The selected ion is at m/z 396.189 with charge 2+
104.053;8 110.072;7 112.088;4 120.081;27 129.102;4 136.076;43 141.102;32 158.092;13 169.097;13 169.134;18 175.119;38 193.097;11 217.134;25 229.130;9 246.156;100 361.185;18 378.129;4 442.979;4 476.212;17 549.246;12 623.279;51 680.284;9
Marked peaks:
- 175.119: y1 +R
- 246.156: y2 +A
- 361.185: y3 +D
- 476.212: y4 +D
- 623.279: y5 +F
- 169.097: b2 +AP
- 158.092: y1-NH3
- 229.130: y2-NH3
- 141.102: a2
- 378.129: internal FDD
- 112.088: imm R-NH3
- 120.081: imm F
Call: APFDDAR
Confidence in the match: very strong, 99%
Mods: none
Explained intensity: 70%
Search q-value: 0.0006

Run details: Proteins were digested with trypsin. Mass spectrometer: Q Exactive.